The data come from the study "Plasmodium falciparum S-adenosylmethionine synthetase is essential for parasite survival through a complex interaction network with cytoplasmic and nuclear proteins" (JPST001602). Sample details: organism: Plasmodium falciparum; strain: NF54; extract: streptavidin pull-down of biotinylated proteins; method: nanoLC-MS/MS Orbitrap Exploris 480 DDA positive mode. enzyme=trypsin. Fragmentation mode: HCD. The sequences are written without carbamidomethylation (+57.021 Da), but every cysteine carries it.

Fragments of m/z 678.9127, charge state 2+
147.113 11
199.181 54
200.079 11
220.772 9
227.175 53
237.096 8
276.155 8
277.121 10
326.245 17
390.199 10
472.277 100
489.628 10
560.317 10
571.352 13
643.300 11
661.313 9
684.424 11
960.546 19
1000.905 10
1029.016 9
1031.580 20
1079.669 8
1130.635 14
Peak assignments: y4 (472.277) | a2 (199.181) | b2 (227.175) | y9 (1031.580) | y8 (960.546) | b3 (326.245) | y10 (1130.635) | y5 (571.352) | y1 (147.113) | y6 (684.424) | int(FE) (277.121) | y2 (276.155)
Peptide matches:
  LLVAFELVPVEK [almost certain, 99%]
Molecular formula: C66H109N13O17
Theoretical neutral mass: 1355.8064 Da
Precursor mass error: +3.2 ppm
Matched intensity: 76%
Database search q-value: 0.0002
Measured neutral mass: 1355.811 Da